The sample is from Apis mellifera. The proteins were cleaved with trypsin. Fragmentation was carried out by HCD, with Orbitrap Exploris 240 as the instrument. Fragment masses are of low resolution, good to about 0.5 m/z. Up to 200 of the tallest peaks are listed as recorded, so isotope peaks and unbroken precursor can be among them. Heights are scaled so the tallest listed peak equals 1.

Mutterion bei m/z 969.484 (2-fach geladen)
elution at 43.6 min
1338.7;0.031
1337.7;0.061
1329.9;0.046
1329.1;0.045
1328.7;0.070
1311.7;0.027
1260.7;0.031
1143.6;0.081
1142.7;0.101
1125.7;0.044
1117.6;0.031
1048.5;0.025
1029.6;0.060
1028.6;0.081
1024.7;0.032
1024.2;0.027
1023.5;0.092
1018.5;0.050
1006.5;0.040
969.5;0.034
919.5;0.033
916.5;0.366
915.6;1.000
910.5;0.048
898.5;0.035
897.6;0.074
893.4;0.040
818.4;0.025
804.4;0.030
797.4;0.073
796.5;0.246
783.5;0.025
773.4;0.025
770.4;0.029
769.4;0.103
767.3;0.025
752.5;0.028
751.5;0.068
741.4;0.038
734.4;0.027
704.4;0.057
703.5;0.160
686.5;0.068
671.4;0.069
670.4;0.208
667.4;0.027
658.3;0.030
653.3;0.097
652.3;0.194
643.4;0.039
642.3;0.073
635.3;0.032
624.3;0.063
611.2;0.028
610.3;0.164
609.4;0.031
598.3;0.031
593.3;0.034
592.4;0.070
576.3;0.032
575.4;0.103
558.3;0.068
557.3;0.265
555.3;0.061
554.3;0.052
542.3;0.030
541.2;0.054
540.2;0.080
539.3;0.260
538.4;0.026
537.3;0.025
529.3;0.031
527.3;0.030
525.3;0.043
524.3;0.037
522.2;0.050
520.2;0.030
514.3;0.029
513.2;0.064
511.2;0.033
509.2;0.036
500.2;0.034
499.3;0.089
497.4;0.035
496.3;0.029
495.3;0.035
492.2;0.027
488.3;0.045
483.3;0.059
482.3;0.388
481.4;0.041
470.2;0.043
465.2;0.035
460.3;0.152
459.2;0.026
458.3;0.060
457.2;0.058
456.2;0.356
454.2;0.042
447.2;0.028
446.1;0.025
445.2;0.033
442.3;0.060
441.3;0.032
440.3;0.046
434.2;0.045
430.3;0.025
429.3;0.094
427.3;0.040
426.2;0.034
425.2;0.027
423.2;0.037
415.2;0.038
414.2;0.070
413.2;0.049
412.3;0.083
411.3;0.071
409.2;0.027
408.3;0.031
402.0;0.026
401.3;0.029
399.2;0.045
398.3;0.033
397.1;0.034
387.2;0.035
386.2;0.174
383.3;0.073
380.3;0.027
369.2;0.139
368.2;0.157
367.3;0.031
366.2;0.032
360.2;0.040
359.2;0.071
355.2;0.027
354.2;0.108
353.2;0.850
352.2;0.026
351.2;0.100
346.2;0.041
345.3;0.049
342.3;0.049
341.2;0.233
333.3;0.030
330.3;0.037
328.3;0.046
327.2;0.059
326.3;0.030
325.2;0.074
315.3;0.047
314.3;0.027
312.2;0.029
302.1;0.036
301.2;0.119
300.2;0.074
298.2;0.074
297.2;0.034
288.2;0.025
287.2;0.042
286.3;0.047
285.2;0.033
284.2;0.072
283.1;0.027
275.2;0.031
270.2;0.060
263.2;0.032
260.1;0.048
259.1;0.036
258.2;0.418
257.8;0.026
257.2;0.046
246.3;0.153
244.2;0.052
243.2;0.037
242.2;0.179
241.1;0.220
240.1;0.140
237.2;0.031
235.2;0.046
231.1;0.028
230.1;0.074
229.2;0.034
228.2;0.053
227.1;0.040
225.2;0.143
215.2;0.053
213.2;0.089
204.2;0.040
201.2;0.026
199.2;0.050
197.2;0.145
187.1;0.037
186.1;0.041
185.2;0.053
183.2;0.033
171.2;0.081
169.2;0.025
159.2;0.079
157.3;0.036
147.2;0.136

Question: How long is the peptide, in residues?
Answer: It contains 16 residues.

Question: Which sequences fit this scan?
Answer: {"(-17.03)-QIQEQWNIPDQDTIVK": "99%"}

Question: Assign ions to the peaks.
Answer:
147.2	y1
159.2	imm(W)
197.2	a2
225.2	b2
228.2	y2-H2O
246.3	y2
325.2	a3
353.2	b3
354.2	b3 isotope
359.2	y3
460.3	y4
465.2	b4-NH3
482.3	b4
483.3	b4 isotope
575.4	y5
576.3	y5 isotope
592.4	b5-H2O
610.3	b5
611.2	b5 isotope
686.5	y6-NH3
703.5	y6
704.4	y6 isotope
796.5	b6
797.4	b6 isotope
818.4	y7
893.4	b7-NH3
897.6	y8-H2O
910.5	b7
915.6	y8
916.5	y8 isotope
1006.5	b8-NH3
1023.5	b8
1028.6	y9
1029.6	y9 isotope
1142.7	y10
1143.6	y10 isotope
1311.7	y11-NH3
1328.7	y11

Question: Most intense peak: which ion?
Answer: m/z 915.6 is assigned as y8, that is, the last 8 residues (PDQDTIVK), charge 1+.

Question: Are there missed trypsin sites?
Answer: Zero.